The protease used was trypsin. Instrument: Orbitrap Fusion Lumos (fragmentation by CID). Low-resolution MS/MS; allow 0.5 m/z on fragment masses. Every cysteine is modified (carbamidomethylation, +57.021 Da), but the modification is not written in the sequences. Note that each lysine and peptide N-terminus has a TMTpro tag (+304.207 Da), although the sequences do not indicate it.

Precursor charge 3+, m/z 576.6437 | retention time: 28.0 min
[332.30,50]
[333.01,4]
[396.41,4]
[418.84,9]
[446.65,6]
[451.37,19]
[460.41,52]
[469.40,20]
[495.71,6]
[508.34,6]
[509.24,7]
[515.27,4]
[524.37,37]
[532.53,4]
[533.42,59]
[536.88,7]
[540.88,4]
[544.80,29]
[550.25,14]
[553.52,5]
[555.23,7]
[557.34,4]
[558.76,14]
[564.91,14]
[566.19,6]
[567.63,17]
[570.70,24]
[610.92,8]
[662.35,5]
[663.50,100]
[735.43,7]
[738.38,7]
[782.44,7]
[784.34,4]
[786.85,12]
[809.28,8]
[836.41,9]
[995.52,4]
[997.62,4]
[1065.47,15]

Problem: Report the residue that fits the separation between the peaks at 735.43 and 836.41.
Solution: That is a gap of 100.98, so it matches threonine (T) (residue mass 101.05).

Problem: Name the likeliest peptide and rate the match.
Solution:
* GM[+15.9949]PETTQPDK: secure, 99%

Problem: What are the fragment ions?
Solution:
451.37  y1
663.50  y3
332.30  y3(2+)
396.41  y4(2+)
509.24  b2
735.43  b4
836.41  b5
418.84  b5(2+)
469.40  b6(2+)
1065.47  b7
533.42  b7(2+)
460.41  b6-H2O(2+)
524.37  b7-H2O(2+)
570.70  parent-H2O(3+)